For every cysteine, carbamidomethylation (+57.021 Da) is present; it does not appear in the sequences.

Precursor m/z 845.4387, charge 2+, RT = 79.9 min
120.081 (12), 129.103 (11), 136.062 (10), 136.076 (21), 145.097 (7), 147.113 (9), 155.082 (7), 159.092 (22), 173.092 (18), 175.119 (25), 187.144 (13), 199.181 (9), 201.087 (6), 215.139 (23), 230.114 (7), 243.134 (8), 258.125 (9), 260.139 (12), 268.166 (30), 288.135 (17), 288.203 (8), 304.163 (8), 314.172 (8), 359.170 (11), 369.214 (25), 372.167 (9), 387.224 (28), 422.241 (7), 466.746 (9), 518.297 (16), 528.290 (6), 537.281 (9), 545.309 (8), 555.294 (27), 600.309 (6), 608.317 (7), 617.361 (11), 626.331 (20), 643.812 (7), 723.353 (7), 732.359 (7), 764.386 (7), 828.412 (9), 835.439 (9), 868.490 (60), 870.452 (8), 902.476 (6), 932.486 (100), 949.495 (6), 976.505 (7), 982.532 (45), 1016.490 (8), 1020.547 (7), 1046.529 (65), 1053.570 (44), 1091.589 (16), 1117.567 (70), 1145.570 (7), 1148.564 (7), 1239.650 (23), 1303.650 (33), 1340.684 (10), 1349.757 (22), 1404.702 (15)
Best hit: ATLTWANPAM[+15.9949]VTLER [probable, 90%]
Calculated monoisotopic mass: 1688.8556 Da; Precursor error: +4.3 ppm; Intensity explained: 75%; Cleavages seen: 11 of 14; Neutral mass: 1688.863 Da; Order not fixed by the main ion series: A1-T2, A9-M10, T12-L13
Matched peaks: 145.097 (a_2) | 155.082 (b_2-H2O) | 159.092 (imm W) | 173.092 (b_2) | 175.119 (y_1) | 187.144 (internal-TL-CO) | 215.139 (internal-TL) | 243.134 (internal-LE) | 258.125 (internal-WA) | 260.139 (internal-TW-CO) | 268.166 (b_3-H2O) | 288.135 (internal-TW) | 304.163 (y_2) | 359.170 (internal-TWA) | 369.214 (b_4-H2O) | 372.167 (internal-WAN) | 387.224 (b_4) | 466.746 (y_8++) | 518.297 (y_4) | 555.294 (b_5-H2O) | 617.361 (y_5) | 626.331 (b_6-H2O) | 643.812 (y_11-NH3++) | 835.439 (y_7) | 868.490 (y_8-CH4SO) | 932.486 (y_8) | 982.532 (y_9-CH4SO) | 1046.529 (y_9) | 1053.570 (y_10-CH4SO) | 1117.567 (y_10) | 1239.650 (y_11-CH4SO) | 1303.650 (y_11) | 1404.702 (y_12)

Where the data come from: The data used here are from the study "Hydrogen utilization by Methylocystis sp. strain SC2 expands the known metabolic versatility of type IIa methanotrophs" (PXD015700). Source species: Methylocystis hydrogenophila. The sample: strain: SC2; material: cells. The digest was prepared with trypsin. Recorded on Q Exactive.